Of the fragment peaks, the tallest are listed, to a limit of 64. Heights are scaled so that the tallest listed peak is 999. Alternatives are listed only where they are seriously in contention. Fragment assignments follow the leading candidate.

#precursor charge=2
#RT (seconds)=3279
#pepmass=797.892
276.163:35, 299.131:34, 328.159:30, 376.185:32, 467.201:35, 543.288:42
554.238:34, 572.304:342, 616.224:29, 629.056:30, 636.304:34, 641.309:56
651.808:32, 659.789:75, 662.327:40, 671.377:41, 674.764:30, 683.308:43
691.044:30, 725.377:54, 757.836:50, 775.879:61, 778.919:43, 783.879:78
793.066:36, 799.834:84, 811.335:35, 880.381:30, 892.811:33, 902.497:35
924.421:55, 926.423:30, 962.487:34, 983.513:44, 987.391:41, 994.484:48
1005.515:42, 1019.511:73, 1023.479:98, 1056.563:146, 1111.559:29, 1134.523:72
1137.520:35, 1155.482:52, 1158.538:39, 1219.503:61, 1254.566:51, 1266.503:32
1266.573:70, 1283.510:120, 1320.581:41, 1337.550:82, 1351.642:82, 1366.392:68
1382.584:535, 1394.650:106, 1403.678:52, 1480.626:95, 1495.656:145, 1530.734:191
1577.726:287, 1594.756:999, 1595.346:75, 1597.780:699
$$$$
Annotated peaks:
- y3+, 376.185
- y5+, 572.304
- y6+, 671.377
- y9+, 1019.511
- y10+, 1134.523
- b8+, 924.421
- b9+, 1023.479
- y12-NH3++, 683.308
Possible identities:
* IVTM[Oxidation]DSNFVPVNDK - 90%
Modifications: oxidation on M4; Intensity explained: 12%; Backbone bonds with an ion: 5 of 13; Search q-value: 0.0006; Precursor neutral mass: 1593.769 Da

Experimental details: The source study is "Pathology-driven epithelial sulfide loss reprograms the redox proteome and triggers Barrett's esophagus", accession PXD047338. Source organism: Homo sapiens. enzyme=trypsin. MS/MS acquired on timsTOF Pro 2.